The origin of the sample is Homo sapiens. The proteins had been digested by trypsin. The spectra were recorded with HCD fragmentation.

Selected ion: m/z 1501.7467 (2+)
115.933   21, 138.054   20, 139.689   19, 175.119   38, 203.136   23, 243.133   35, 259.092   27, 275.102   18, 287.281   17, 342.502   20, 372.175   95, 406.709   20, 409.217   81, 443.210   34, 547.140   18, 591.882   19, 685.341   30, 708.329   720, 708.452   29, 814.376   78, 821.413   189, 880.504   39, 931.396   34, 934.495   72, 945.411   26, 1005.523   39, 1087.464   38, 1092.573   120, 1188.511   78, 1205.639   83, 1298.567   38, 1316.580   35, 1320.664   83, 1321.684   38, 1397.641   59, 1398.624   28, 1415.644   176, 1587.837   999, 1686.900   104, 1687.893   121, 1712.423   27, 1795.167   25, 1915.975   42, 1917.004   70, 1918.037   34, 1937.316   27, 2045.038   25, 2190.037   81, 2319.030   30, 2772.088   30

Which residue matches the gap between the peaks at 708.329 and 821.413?
The peaks are 113.084 apart, matching leucine or isoleucine (L/I) with residue mass 113.084.

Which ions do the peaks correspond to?
1587.837 is y15 | 708.329 is y6 | 821.413 is y7 | 1415.644 is b13 | 1687.893 is y16 isotope | 1092.573 is y10 | 1686.900 is y16 | 372.175 is b3 | 1320.664 is y12 | 1205.639 is y11 | 409.217 is y3 | 814.376 is b7 | 1188.511 is b11 | 934.495 is y8 | 1397.641 is b13-H2O | 1915.975 is y18 | 1005.523 is y9 | 1087.464 is b10 | 175.119 is y1 | 1298.567 is b12-H2O | 243.133 is b2 | 1316.580 is b12 | 443.210 is internal-EEIA | 685.341 is b6 | 1398.624 is b13-NH3 | 259.092 is internal-EE | 2045.038 is y19

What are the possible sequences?
1. LEEIAEEGSETQVPGLDISALLPSDFSR (prob. 98%)

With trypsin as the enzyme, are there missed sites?
The peptide contains none.

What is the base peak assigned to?
For m/z 1587.837, the assignment is y15: the last 15 residues (PGLDISALLPSDFSR), charge 1+.